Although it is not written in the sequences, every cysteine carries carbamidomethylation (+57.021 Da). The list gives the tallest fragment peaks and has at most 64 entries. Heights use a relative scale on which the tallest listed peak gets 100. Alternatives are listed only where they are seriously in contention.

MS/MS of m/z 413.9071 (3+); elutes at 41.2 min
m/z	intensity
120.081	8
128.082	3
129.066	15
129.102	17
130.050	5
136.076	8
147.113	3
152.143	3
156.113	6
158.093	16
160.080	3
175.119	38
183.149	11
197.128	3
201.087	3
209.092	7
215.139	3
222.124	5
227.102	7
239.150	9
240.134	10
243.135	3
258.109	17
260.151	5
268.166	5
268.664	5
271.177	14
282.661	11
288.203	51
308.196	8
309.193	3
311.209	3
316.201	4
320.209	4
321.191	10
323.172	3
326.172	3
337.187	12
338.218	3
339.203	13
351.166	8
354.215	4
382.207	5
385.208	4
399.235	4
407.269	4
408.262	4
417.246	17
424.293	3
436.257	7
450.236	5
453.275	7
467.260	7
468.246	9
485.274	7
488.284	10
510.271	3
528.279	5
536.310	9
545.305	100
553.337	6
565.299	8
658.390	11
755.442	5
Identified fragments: y1 +R 175.119, y2 +L 288.203, y3 +E 417.246, y4 +A 488.284, y5 +G 545.305, y6 +L 658.390, y7 +P 755.442, b4 485.274, y1-NH3 158.093, y2-NH3 271.177, y3-H2O 399.235, y5-NH3 528.279, b2-H2O 239.150, b2-NH3 240.134, b2-H2O++ 120.081, b3-H2O 338.218, b3-NH3 339.203, b4-H2O 467.260, b4-NH3 468.246, b5-NH3 565.299, b5-H2O++ 282.661, internal GA 129.066, internal AE 201.087, internal EP-H2O 209.092, internal EL-CO 215.139, internal EP 227.102, internal EL 243.135, internal GAE 258.109, internal PLG 268.166, internal VEP 326.172
Rank 1: QKVEPLGAELR
Reliability: 99%
PTMs: none
Monoisotopic mass: 1238.6983 Da
Measured neutral mass: 1238.699 Da

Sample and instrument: The protease used was trypsin. The instrument was Q Exactive, and the fragmentation method was HCD.